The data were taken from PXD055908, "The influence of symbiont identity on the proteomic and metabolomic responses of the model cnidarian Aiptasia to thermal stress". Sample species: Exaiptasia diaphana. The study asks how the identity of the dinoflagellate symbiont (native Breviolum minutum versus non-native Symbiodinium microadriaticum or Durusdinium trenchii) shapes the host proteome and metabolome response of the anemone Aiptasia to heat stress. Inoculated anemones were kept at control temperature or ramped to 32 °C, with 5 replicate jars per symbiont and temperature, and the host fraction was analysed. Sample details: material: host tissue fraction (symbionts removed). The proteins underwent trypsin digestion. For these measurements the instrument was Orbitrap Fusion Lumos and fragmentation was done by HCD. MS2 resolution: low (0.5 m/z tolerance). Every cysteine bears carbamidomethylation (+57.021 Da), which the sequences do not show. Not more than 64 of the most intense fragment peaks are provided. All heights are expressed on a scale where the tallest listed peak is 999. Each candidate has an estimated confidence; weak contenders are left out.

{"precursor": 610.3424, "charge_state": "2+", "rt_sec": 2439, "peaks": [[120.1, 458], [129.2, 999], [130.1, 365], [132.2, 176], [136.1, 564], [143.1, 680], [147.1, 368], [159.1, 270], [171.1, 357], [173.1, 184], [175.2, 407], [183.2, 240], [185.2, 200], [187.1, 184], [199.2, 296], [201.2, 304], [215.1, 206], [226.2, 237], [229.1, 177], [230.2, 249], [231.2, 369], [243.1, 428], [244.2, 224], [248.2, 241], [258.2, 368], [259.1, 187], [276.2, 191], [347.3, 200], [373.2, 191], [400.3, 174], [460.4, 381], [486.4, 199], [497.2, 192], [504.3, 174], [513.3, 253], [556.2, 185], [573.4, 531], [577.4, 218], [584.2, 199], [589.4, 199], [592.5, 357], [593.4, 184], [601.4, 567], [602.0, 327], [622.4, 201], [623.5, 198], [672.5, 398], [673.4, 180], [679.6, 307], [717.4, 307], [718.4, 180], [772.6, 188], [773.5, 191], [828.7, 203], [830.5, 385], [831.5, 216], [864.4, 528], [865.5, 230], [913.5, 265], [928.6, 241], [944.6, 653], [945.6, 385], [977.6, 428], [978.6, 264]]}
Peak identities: 944.6 y9, 601.4 prec-18^2, 573.4 y5, 120.1 Imm-F, 175.2 y1, 672.5 y6, 830.5 y8, 945.6 y9 M+1, 460.4 y4, 258.2 b2-18, 248.2 a2, 831.5 y8 M+1, 347.3 y3, 276.2 b2, 773.5 y7, 373.2 b3-17, 673.4 y6 M+1, 229.1 y2-17
Proposed peptide: QFNGTVILTAR - confident
PTMs: none; Share of listed intensity explained: 32%; Residues the ladder does not order: Q1-F2, T9-A10